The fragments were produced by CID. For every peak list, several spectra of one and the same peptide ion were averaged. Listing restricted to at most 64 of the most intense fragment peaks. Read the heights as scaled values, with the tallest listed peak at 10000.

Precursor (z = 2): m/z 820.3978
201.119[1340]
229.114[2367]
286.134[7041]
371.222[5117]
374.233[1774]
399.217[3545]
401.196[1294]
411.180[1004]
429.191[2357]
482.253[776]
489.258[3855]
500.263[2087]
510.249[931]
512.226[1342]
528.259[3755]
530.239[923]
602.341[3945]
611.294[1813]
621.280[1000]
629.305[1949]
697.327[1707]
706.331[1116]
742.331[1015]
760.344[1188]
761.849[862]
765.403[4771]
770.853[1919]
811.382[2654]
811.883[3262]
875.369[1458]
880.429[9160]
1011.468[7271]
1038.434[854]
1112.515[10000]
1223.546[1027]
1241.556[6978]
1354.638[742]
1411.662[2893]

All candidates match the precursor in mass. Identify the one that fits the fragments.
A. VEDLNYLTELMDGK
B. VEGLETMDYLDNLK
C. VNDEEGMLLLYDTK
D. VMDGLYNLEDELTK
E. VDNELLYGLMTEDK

B
The b and y ions that match come to 4 for A, 21 for B, 1 for C, 1 for D and 1 for E.

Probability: 99%
Peaks accounted for:
201.119,a2
229.114,b2
286.134,b3
371.222,a4
374.233,y3
399.217,b4
401.196,int(GLET)
429.191,int(EGLE)
489.258,y4
500.263,a5
510.249,b5-H2O
528.259,b5
602.341,y5
611.294,b6-H2O
621.280,y10 2+
629.305,b6
697.327,y12-H2O 2+
706.331,y12 2+
742.331,b7-H2O
760.344,b7
761.849,y13-H2O 2+
765.403,y6
770.853,y13 2+
811.382,parent-H2O 2+
811.883,parent-H2O 2+ isotope
875.369,b8
880.429,y7
1011.468,y8
1038.434,b9
1112.515,y9
1223.546,y10-H2O
1241.556,y10
1354.638,y11
1411.662,y12